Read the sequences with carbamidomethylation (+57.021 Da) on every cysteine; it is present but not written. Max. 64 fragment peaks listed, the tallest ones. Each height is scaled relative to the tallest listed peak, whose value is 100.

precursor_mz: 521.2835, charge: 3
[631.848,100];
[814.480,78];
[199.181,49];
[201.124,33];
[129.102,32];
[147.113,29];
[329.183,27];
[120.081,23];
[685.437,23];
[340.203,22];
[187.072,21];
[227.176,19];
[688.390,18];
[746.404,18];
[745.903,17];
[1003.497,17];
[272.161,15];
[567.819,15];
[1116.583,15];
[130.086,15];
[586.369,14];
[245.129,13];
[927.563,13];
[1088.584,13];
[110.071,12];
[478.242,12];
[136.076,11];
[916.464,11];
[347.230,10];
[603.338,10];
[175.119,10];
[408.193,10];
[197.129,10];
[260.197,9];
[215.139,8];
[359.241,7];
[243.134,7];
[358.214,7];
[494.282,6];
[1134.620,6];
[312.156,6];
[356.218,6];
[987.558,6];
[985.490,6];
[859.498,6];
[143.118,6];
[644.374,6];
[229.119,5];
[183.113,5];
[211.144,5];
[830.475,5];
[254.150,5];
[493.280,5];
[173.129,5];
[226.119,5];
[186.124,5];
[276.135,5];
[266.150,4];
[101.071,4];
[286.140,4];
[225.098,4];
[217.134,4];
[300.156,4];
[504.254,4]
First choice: AN[+0.9840]LGAFQNRLESIK
Confidence in the match: high
Theoretical neutral mass: 1560.8260 Da
Error: +1.7 ppm
Measured neutral mass: 1560.829 Da
Marked peaks: 101.07 [imm Q], 120.08 [imm F], 129.10 [y1-H2O+], 130.09 [y1-NH3+], 147.11 [y1+], 187.07 [b2+], 260.20 [y2+], 272.16 [a3+], 276.14 [internal-GAF], 286.14 [internal-N[+0.9840]LG], 300.16 [b3+], 347.23 [y3+], 478.24 [b9-H2O++], 494.28 [y8++], 567.82 [y9++], 603.34 [y10++], 631.85 [y11++], 688.39 [y12++], 745.90 [y13++], 746.40 [y13++ M+1], 859.50 [y7+], 987.56 [y8+], 1134.62 [y9+]

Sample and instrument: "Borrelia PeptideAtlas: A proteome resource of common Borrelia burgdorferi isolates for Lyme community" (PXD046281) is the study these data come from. Sample from Borreliella burgdorferi. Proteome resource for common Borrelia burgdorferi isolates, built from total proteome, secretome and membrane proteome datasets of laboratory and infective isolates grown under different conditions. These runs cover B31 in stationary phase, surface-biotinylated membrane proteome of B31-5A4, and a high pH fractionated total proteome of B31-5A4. Sample details: run type: fraction series; strain: B31-5A4; extract: total proteome, high pH reversed-phase fractionation; fraction: fraction 7.